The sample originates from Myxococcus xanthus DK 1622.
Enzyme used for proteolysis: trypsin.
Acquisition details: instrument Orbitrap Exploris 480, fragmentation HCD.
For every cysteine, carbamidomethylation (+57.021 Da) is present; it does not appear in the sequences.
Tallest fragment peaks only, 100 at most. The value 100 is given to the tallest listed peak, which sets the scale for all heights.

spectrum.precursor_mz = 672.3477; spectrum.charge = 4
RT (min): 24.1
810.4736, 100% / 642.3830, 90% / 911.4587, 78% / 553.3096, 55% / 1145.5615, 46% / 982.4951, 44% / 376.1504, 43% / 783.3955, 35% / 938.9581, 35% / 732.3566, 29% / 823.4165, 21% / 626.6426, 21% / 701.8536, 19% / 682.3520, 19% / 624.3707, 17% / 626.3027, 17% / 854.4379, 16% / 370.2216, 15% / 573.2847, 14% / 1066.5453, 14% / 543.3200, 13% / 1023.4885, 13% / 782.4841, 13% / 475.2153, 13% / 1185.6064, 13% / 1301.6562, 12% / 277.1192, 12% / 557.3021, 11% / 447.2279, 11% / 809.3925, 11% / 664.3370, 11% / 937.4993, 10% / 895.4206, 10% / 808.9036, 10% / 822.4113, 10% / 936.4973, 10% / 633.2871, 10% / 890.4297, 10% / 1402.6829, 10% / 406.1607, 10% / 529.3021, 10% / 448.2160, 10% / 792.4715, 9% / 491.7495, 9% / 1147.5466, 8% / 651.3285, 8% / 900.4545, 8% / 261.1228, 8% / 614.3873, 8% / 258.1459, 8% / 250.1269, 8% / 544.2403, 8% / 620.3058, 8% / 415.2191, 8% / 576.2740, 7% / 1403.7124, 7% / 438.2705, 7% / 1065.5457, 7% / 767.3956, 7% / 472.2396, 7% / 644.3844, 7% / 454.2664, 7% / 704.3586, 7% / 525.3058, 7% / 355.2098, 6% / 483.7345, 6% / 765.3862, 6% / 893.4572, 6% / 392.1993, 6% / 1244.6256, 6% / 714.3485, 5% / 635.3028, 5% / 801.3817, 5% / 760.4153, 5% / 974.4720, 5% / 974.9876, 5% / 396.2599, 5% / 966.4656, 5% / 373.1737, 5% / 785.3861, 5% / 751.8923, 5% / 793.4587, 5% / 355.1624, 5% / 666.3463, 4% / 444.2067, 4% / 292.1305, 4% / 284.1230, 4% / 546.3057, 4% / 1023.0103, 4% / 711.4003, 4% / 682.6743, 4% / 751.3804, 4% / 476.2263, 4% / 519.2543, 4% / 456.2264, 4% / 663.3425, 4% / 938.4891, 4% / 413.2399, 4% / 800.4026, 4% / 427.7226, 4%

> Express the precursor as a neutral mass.
Result 2685.362 Da; calc: (m/z − 1.00728) × 4.

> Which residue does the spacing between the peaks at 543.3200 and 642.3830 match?
gap=99.0630; residue=valine (V); residue mass=99.0684

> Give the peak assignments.
| m/z | ion |
|---|---|
| 258.1459 | internal VTG |
| 261.1228 | internal PY |
| 292.1305 | internal YAG |
| 355.2098 | y3 |
| 370.2216 | b7++ |
| 373.1737 | internal DVTG |
| 376.1504 | internal PYD |
| 392.1993 | y7++ |
| 415.2191 | internal VLN[Deamidated]S |
| 427.7226 | y8++ |
| 438.2705 | b4-H2O |
| 447.2279 | y9-H2O++ |
| 454.2664 | b9++ |
| 456.2264 | y9++ |
| 475.2153 | internal PYDV |
| 491.7495 | y10++ |
| 525.3058 | b5-H2O |
| 543.3200 | b5 |
| 544.2403 | internal PAPYD |
| 553.3096 | y5 |
| 573.2847 | y11++ |
| 614.3873 | a6 |
| 624.3707 | b6-H2O |
| 626.3027 | y18+++ |
| 626.6426 | y18+++ M+1 |
| 633.2871 | internal PYDVTG |
| 642.3830 | b6 |
| 651.3285 | y13++ |
| 664.3370 | y6-H2O |
| 682.3520 | y6 |
| 701.8536 | y14++ |
| 751.3804 | y15++ |
| 765.3862 | y7-H2O |
| 783.3955 | y7 |
| 792.4715 | b8-H2O |
| 808.9036 | y16++ |
| 810.4736 | b8 |
| 854.4379 | y8 |
| 890.4297 | y17++ |
| 893.4572 | y9-H2O |
| 911.4587 | y9 |
| 938.9581 | y18++ |
| 974.4720 | y19++ |
| 982.4951 | y10 |
| 1023.0103 | y20++ |
| 1145.5615 | y11 |
| 1185.6064 | b11 |
| 1244.6256 | y12 |
| 1301.6562 | y13 |
| 1402.6829 | y14 |

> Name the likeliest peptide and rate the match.
1. KVLN[Deamidated]SVPAPYDVTGVYAGATEPTHAK - probable, 95%

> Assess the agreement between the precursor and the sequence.
Calculated m/z 672.3485 implies an error of -1.2 ppm.

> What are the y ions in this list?
y3, y5, y6, y7, y8, y9, y10, y11, y12, y13, y14, y15, y16, y17, y18, y19 and y20.

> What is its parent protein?
LarA-like N-terminal domain-containing protein (MXAN_1529, Q1DC42), residues 312 to 337.